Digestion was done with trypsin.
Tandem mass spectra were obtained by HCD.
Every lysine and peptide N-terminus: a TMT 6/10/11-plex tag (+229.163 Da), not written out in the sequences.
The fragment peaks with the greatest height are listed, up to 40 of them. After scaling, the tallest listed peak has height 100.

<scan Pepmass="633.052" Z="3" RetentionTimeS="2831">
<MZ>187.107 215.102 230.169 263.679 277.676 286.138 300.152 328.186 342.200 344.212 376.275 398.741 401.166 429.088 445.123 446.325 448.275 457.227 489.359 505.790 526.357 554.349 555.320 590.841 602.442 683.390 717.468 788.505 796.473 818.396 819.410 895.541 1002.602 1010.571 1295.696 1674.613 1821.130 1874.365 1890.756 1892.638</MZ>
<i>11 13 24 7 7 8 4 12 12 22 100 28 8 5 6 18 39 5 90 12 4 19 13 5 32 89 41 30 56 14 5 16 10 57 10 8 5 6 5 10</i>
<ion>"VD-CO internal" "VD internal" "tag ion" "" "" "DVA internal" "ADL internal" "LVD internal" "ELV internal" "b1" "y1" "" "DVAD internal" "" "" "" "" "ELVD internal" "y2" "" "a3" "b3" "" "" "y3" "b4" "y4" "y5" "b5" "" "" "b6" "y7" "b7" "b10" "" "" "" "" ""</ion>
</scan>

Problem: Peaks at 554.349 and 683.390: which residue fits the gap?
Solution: The peaks are 129.041 apart, matching glutamate (E) with residue mass 129.043.

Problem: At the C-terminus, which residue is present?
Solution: It is lysine (K).

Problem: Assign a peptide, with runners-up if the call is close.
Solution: NPLELVDVADLLK
Probability: 0.90